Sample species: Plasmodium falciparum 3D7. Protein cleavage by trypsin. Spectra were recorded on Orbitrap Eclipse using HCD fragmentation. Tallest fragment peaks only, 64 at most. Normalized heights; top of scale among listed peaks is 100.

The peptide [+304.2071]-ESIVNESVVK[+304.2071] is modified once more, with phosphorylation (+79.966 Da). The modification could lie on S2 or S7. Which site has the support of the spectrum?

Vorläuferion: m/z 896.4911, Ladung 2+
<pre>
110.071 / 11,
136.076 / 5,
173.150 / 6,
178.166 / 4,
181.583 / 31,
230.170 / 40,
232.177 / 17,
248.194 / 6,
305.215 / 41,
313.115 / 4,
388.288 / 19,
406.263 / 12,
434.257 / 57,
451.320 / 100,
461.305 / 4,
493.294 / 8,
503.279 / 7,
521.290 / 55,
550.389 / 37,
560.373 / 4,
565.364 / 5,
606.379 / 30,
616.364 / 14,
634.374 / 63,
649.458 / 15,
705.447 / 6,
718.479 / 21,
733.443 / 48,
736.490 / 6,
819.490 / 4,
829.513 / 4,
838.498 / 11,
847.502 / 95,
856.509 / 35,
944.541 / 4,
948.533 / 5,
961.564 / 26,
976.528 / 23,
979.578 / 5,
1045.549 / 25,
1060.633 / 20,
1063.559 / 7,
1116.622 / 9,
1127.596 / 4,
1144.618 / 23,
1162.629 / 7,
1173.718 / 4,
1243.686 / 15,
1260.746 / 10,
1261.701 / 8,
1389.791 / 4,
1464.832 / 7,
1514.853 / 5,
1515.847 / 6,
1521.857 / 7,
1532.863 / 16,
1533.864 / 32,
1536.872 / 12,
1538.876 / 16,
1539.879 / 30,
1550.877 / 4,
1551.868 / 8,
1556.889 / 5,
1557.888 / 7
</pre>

The modified residue is S7: [+304.2071]-ESIVNES[+79.9663]VVK[+304.2071]. b2 at 521.290, b3 at 634.374 and b4 at 733.443 will fit S7 but will not fit S2.

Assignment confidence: confident, 99%
Ion assignments: whole tag = 305.215, a1 = 406.263, b1 = 434.257, y1 = 451.320, a2 = 493.294, b2-H2O = 503.279, b2 = 521.290, y2 = 550.389, a3 = 606.379, b3-H2O = 616.364, b3 = 634.374, y3 = 649.458, a4 = 705.447, y4-H3PO4 = 718.479, b4 = 733.443, p-H3PO4^2 = 847.502, a6 = 948.533, y6-H3PO4 = 961.564, b6 = 976.528, b7-H3PO4 = 1045.549, y7-H3PO4 = 1060.633, b8-H3PO4 = 1144.618, y8-H3PO4 = 1173.718, b9-H3PO4 = 1243.686, y9-H3PO4 = 1260.746